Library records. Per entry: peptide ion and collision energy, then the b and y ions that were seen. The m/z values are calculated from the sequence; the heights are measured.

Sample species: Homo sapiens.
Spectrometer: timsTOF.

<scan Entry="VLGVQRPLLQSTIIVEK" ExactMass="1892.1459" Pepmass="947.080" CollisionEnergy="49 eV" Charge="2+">
<MZ>276.155 488.308 976.630 1104.689 653.409 863.546 1030.614 789.472 375.224 1191.721 702.440 1405.853</MZ>
<abundance>999 932 877 644 621 599 566 533 522 522 111 100</abundance>
<assignment>"y2" "y4" "b9" "b10" "b6" "b8" "y9" "y7" "y3" "b11" "y6" "b13"</assignment>
</scan>

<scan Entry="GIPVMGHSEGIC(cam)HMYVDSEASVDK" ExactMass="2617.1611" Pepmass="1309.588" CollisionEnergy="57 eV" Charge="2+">
<MZ>448.240 519.277 949.447 1238.566 692.355 908.429 850.379</MZ>
<abundance>999 928 722 490 392 321 205</abundance>
<assignment>"y4" "y5" "y9" "b12" "b7" "b9" "y8"</assignment>
</scan>

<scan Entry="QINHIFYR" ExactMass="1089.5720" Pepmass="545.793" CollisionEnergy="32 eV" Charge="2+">
<MZ>338.182 598.335 735.394 356.193 485.251 849.437 962.521 753.404 606.336</MZ>
<abundance>999 969 859 819 809 759 729 599 370</abundance>
<assignment>"y2" "y4" "y5" "b3" "y3" "y6" "y7" "b6" "b5"</assignment>
</scan>

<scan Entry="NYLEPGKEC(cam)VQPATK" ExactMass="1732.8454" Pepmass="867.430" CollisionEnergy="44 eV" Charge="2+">
<MZ>416.250 520.240 1117.567 391.198 1456.746 278.114 931.452 1214.620 932.451 802.409 544.309 248.160 319.198 1343.662 1190.551 803.408 1318.610</MZ>
<abundance>999 884 749 648 621 547 513 500 405 371 364 310 297 290 230 128 95</abundance>
<assignment>"y4" "b4" "y10" "b3" "y13" "b2" "b8" "y11" "y8" "b7" "y5" "y2" "y3" "y12" "b10" "y7" "b11"</assignment>
</scan>

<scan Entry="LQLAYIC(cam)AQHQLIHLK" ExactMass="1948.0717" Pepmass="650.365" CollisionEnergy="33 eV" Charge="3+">
<MZ>797.930 624.338 854.472 751.482 397.256 589.334 680.880 762.411 510.340 1523.815 888.541 623.424 918.501 544.322 355.234 1016.600 1087.637 242.150 1247.668 845.448 260.197 720.377 1198.604</MZ>
<abundance>999 980 927 552 504 500 476 466 447 403 370 351 351 331 303 283 226 216 163 144 135 125 43</abundance>
<assignment>"y13^2" "y10^2" "y14^2" "y6" "y3" "b5" "y11^2" "y12^2" "y4" "y12" "y7" "y5" "y15^2" "y9^2" "b3" "y8" "y9" "b2" "y10" "b14^2" "y2" "b12^2" "b10"</assignment>
</scan>

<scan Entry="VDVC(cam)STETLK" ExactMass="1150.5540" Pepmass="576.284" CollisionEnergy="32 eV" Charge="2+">
<MZ>838.398 1052.493 937.466 361.245 215.103 490.287 591.335 662.281 791.324 678.367</MZ>
<abundance>999 443 415 292 249 234 212 169 169 163</abundance>
<assignment>"y7" "y9" "y8" "y3" "b2" "y4" "y5" "b6" "b7" "y6"</assignment>
</scan>

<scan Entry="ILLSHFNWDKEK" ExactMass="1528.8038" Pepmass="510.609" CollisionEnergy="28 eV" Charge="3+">
<MZ>552.267 708.867 652.325 966.468 595.783 705.357 276.155 1126.568 404.250 227.175 564.350 825.462 819.400 1190.559 711.419 519.277</MZ>
<abundance>999 928 758 625 426 426 388 308 260 232 232 232 227 180 133 71</abundance>
<assignment>"y8^2" "y11^2" "y10^2" "y7" "y9^2" "y5" "y2" "b9" "y3" "b2" "b5" "b7" "y6" "y9" "b6" "y4"</assignment>
</scan>

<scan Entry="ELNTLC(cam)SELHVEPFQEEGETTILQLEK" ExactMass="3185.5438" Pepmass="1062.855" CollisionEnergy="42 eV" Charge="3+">
<MZ>759.388 945.970 566.316 995.504 761.864 1064.034 945.562 1335.634 1399.663 963.949 713.338 881.449 1120.576 1260.668 243.134 743.466 899.427 844.514 731.339 1308.629 458.225 571.309 1074.604 357.177 389.239 630.382 1060.498 1028.470 1172.026 1197.557 1131.626</MZ>
<abundance>999 980 589 532 512 480 474 448 448 442 423 416 416 410 371 359 359 346 333 333 327 320 320 314 307 288 256 250 250 211 64</abundance>
<assignment>"y13^2" "y16^2" "y10^2" "y17^2" "b13^2" "y18^2" "y8" "b23^2" "b24^2" "b16^2" "b12^2" "y15^2" "y19^2" "y11" "b2" "y6" "b15^2" "y7" "b6" "y22^2" "b4" "b5" "y9" "b3" "y3" "y5" "b9" "b17^2" "b20^2" "b10" "y10"</assignment>
</scan>

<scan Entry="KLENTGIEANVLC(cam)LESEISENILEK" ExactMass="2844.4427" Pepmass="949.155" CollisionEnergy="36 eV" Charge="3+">
<MZ>616.366 702.367 756.425 586.320 389.239 842.932 585.312 1115.549 502.324 945.525 832.441 838.924 950.970 1285.655 643.341 1007.512 1074.568 778.411 1161.600 1169.616 886.448 745.409 956.505 1070.548 1442.731 1403.726 1563.757 1282.700 885.468 1290.642 641.854 1051.028</MZ>
<abundance>999 963 740 710 674 668 566 523 481 463 451 415 415 409 403 361 325 319 307 295 283 253 223 223 217 205 175 138 78 66 54 54</abundance>
<assignment>"y5" "y12^2" "b7" "b5" "y3" "b15^2" "b11^2" "b20^2" "y4" "y8" "y7" "y14^2" "b17^2" "b23^2" "b6" "b18^2" "y9" "b14^2" "y10" "b11" "b16^2" "y6" "b9" "b10" "b13" "y12" "y13" "b12" "b8" "y11" "b12^2" "b19^2"</assignment>
</scan>

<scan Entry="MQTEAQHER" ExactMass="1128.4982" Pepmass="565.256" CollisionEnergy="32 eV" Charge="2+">
<MZ>304.162 870.406 640.316 441.220 569.279 769.359</MZ>
<abundance>999 898 697 487 453 302</abundance>
<assignment>"y2" "y7" "y5" "y3" "y4" "y6"</assignment>
</scan>

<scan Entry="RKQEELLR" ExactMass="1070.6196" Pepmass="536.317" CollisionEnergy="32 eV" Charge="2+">
<MZ>784.431 671.347 787.431 659.372 530.330 401.287 413.262 542.305 915.526 897.515</MZ>
<abundance>999 965 939 675 615 598 572 478 435 162</abundance>
<assignment>"b6" "b5" "y6" "y5" "y4" "y3" "b3" "b4" "y7" "b7"</assignment>
</scan>

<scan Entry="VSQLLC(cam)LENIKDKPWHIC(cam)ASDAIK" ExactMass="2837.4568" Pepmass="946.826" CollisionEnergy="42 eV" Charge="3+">
<MZ>948.493 428.250 1149.572 649.322 701.365 713.369 1206.114 1013.015 1262.656 1290.141 1069.557 891.472 877.445 1541.836 533.293 764.361</MZ>
<abundance>999 783 697 625 525 460 453 439 439 431 424 402 295 288 223 65</abundance>
<assignment>"y16^2" "b4" "y19^2" "y11^2" "b6" "y12^2" "y20^2" "y17^2" "y21^2" "b22^2" "y18^2" "y15^2" "y8" "b13" "y5" "y7"</assignment>
</scan>